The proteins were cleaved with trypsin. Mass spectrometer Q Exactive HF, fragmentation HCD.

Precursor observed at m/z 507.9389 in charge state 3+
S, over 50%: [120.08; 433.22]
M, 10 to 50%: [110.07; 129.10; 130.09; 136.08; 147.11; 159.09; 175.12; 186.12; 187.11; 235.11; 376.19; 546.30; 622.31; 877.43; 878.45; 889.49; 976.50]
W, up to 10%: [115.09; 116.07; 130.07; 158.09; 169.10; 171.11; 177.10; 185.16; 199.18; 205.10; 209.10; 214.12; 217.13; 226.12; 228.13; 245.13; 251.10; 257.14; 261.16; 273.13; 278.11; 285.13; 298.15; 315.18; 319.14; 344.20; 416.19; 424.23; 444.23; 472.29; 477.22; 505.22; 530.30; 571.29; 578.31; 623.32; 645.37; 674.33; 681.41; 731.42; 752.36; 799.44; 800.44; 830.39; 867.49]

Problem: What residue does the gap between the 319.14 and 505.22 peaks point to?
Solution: For a gap of 186.08, the match is tryptophan (W), with residue mass 186.08.

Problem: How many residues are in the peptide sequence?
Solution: 14 residues in total.

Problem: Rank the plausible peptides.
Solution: FGNWKPFVIGGGSR, probability 0.99

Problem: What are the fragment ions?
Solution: 175.12 (y1); 376.19 (y4); 433.22 (y5); 546.30 (y6); 645.37 (y7); 889.49 (y9); 205.10 (b2); 319.14 (b3); 505.22 (b4); 877.43 (b7); 976.50 (b8); 158.09 (y1-NH3); 416.19 (y5-NH3); 622.31 (b12-NH3++); 177.10 (a2); 477.22 (a4); 171.11 (int(IG)); 217.13 (int(PF-CO)); 228.13 (int(IGG)); 245.13 (int(PF)); 315.18 (int(WK)); 344.20 (int(PFV)); 472.29 (int(KPFV)); 120.08 (imm(F)); 159.09 (imm(W))

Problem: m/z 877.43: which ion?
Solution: The peak at m/z 877.43 is b7: the first 7 residues (FGNWKPF), charge 1+.

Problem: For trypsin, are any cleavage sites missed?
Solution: Zero.

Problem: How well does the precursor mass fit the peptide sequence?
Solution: Error in ppm: +4.0 (calculated m/z 507.9369).

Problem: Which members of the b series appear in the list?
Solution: b2, b3, b4, b7 and b8.